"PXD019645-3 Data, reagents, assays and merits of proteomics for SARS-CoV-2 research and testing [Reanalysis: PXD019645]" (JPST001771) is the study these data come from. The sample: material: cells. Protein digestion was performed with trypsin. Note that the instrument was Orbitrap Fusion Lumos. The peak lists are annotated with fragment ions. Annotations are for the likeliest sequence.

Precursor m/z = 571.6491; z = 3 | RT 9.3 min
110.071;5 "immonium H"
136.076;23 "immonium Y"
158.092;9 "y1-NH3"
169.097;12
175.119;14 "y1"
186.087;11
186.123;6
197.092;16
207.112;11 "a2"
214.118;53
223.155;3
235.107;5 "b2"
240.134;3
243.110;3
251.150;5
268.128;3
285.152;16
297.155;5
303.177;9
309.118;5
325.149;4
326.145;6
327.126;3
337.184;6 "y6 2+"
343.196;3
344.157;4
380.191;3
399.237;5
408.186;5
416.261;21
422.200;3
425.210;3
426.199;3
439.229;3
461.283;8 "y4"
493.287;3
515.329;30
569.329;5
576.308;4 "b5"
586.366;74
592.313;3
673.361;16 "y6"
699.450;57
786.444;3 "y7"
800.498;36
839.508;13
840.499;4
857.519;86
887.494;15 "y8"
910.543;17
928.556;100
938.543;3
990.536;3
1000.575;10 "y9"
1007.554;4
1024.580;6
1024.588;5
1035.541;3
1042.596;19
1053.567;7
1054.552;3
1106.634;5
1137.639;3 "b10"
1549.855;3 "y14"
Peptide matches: {"YAEIVHLTLPDGTKR": 0.99}
Molecular formula: C77H125N21O23
Calculated monoisotopic mass: 1711.9257 Da
Matched intensity: 16%
Bonds covered: 10 of 14
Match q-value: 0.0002
Observed mass: 1711.925 Da
Order taken from the database: E3-V5, G12-K14